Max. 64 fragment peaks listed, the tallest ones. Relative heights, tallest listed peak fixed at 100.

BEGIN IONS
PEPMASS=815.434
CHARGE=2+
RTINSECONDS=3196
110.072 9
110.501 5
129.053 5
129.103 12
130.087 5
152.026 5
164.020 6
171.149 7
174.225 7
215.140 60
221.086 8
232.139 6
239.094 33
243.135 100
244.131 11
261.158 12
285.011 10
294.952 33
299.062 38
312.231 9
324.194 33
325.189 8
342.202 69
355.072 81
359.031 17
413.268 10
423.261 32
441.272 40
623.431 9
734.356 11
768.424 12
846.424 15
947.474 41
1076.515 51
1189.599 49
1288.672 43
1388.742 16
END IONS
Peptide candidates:
  EIVVLETLEDIDKN (near certain, 99%)
Mods: none | Calculated mass: 1628.8509 Da | Share of listed intensity explained: 62%
Ion assignments: {"243.135": "b2", "342.202": "b3", "215.140": "a2", "1076.515": "y9", "1189.599": "y10", "1288.672": "y11", "947.474": "y8", "441.272": "b4", "324.194": "b3-H2O", "423.261": "b4-H2O", "846.424": "y7", "261.158": "y2", "244.131": "y2-NH3", "312.231": "IVV internal"}

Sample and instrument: The sample comes from Homo sapiens. The fragments were produced by HCD.